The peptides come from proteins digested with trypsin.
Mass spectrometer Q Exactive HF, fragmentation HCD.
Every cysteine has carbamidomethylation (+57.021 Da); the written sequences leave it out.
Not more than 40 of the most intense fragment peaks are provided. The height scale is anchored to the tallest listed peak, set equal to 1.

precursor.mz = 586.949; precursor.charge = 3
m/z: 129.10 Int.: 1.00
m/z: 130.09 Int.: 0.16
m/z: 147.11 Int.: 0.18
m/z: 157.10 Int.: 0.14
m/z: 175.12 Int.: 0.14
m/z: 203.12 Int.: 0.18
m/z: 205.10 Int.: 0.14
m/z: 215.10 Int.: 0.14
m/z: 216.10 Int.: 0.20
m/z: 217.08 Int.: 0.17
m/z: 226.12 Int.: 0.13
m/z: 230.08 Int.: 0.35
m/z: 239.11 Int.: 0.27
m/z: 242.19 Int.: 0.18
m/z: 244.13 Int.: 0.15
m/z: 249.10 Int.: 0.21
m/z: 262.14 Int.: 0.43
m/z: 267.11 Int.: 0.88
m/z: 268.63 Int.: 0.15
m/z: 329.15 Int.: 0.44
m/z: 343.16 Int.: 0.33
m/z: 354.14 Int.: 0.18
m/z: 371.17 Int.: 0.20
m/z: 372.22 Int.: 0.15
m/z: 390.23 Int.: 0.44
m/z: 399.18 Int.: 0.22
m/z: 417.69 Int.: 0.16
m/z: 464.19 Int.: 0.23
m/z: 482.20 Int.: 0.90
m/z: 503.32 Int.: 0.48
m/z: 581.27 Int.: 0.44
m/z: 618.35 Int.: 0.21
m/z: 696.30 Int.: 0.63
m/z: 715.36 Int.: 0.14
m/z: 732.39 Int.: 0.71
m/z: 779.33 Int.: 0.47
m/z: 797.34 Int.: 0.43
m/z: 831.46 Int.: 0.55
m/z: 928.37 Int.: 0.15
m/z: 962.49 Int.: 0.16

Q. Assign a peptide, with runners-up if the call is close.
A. HESQVDTMVNDLKDK (near certain)

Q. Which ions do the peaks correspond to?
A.
147.11,y1
262.14,y2
390.23,y3
503.32,y4
618.35,y5
732.39,y6
831.46,y7
962.49,y8
267.11,b2
354.14,b3
482.20,b4
581.27,b5
696.30,b6
797.34,b7
399.18,b7 2+
129.10,y1-H2O
130.09,y1-NH3
244.13,y2-H2O
372.22,y3-H2O
715.36,y6-NH3
249.10,b2-H2O
464.19,b4-H2O
779.33,b7-H2O
239.11,a2
215.10,int. VD
216.10,int. SQ
217.08,int. ES
230.08,int. ND
242.19,int. LK
329.15,int. VND
343.16,int. QVD

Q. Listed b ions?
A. b2, b3, b4, b5, b6 and b7.